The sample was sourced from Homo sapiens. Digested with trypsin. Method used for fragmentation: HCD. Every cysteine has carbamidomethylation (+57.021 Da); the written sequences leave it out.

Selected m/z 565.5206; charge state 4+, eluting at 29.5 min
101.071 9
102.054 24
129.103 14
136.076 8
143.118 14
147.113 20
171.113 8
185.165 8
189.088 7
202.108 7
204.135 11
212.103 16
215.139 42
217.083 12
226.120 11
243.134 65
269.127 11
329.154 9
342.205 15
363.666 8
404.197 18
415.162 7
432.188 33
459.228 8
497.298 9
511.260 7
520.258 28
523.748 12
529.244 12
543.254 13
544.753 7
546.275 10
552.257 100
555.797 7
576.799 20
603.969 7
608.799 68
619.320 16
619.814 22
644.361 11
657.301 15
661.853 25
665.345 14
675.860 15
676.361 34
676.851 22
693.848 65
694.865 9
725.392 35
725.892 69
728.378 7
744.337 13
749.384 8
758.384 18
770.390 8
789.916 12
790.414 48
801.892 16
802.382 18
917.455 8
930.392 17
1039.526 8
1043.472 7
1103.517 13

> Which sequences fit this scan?
NPGYPQSEGLLGECM[+15.9949]IRHGK
Match probability: 95%

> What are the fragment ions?
101.071  Q immonium
102.054  E immonium
129.103  y1-H2O
136.076  Y immonium
143.118  internal GL-CO
147.113  y1
171.113  internal GL
189.088  internal SE-CO
204.135  y2
212.103  b2
217.083  internal SE
226.120  internal PQ
269.127  b3
404.197  a4
415.162  b4-NH3
432.188  b4
459.228  y7++
497.298  y4
520.258  y9-CH4SO++
523.748  y8++
529.244  b5
543.254  y9-H2O++
552.257  y9++
576.799  y10-CH4SO++
608.799  y10++
657.301  b6
661.853  y12-CH4SO++
665.345  y11++
693.848  y12++
744.337  b7
758.384  y13++
801.892  y14++
917.455  y7
930.392  b9
1043.472  b10
1103.517  y9

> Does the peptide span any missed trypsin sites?
Total missed: 1 (after R17).